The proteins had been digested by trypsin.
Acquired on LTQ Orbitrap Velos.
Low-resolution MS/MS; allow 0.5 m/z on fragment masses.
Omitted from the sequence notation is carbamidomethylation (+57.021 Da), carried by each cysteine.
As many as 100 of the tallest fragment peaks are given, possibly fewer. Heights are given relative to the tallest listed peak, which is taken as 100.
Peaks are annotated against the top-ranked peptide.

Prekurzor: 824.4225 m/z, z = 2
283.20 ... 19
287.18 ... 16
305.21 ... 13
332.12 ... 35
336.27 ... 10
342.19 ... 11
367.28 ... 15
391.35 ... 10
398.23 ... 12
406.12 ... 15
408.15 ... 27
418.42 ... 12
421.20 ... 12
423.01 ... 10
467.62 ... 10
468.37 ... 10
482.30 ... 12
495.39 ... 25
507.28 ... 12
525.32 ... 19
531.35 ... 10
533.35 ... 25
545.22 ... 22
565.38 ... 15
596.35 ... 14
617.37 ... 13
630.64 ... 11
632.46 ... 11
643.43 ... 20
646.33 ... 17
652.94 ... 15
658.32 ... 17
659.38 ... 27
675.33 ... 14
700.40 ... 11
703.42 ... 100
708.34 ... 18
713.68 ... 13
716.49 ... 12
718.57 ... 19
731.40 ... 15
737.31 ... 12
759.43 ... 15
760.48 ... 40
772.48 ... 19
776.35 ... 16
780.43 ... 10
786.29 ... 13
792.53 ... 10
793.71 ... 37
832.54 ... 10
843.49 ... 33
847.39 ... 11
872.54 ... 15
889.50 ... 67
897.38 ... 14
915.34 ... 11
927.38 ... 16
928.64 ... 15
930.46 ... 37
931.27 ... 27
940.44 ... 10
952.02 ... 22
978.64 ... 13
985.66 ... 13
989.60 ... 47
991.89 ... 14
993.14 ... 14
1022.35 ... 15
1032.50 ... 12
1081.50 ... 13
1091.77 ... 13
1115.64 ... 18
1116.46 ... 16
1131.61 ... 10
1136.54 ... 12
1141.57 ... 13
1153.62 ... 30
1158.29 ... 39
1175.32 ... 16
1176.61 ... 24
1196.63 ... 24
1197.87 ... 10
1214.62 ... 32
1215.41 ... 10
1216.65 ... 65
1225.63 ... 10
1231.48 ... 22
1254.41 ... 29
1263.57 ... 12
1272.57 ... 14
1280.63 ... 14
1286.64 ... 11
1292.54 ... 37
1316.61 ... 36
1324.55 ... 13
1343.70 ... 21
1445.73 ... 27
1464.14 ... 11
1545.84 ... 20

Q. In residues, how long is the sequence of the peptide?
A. Residue count: 15.

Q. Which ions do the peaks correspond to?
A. 305.21 y3; 533.35 y5; 632.46 y6; 703.42 y7; 832.54 y8; 889.50 y9; 1153.62 y11; 1316.61 y12; 332.12 b3; 495.39 b4; 658.32 b5; 759.43 b6; 1115.64 b10; 1214.62 b11; 1343.70 b12; 287.18 y3-H2O; 1136.54 y11-NH3; 1445.73 y13-H2O; 927.38 b8-H2O; 1196.63 b11-H2O; 731.40 a6; 1116.46 b10 13C

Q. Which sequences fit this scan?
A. AIFYYTGEAVVETGK, probability 0.99

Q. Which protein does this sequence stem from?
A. Nucleosome assembly protein-like protein (LDBPK_311770, E9BMV1), residues 316 to 330; number of other genes with the same peptide: 3.

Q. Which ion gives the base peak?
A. The peak at m/z 703.42 belongs to y7, i.e. the last 7 residues (AVVETGK), charge 1+.